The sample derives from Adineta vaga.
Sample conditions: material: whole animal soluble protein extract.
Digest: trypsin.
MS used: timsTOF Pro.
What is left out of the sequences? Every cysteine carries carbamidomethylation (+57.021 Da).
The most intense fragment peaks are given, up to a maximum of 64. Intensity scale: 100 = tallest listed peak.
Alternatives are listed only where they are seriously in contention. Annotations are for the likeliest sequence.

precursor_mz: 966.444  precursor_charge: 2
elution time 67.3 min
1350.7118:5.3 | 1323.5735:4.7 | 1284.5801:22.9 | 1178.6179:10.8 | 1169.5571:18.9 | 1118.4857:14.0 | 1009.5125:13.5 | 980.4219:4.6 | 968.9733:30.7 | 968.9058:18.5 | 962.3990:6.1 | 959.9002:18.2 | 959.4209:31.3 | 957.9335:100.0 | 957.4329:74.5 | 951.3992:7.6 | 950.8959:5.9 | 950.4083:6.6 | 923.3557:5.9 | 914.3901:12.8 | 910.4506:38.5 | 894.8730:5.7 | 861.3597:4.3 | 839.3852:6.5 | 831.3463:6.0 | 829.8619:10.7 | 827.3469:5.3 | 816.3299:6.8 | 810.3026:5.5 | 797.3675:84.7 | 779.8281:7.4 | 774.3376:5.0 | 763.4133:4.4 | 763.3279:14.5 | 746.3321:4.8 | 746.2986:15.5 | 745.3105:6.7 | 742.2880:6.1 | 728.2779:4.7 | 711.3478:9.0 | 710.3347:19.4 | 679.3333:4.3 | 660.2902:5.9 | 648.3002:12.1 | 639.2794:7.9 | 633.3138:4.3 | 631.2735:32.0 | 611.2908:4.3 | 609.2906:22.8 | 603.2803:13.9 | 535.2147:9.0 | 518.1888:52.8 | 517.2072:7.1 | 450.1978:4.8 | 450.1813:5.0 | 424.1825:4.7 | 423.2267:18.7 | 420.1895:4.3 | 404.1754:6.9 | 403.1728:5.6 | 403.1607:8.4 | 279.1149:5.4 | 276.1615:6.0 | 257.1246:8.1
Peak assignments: 423.2267 [y3], 609.2906 [y5], 710.3347 [y6], 797.3675 [y7], 910.4506 [y8], 1009.5125 [y9], 1169.5571 [y10], 1284.5801 [y11], 257.1246 [b2], 420.1895 [b3], 535.2147 [b4], 648.3002 [b5], 763.3279 [b6], 923.3557 [b7], 1323.5735 [b11], 829.8619 [y14-NH3++], 403.1607 [b3-NH3], 517.2072 [b4-H2O], 518.1888 [b4-NH3], 631.2735 [b5-NH3], 745.3105 [b6-H2O], 746.2986 [b6-NH3], 1118.4857 [b9-NH3], 957.4329 [parent-H2O++], 957.9335 [parent-NH3++]
Suggested sequence: QQYDIDCVISTGEFEK
Probability: 99%
PTMs: only the fixed ones | Explained intensity: 66% | Cleavages seen: 11 of 15 | Order taken from the database: G12-E13, F14-K16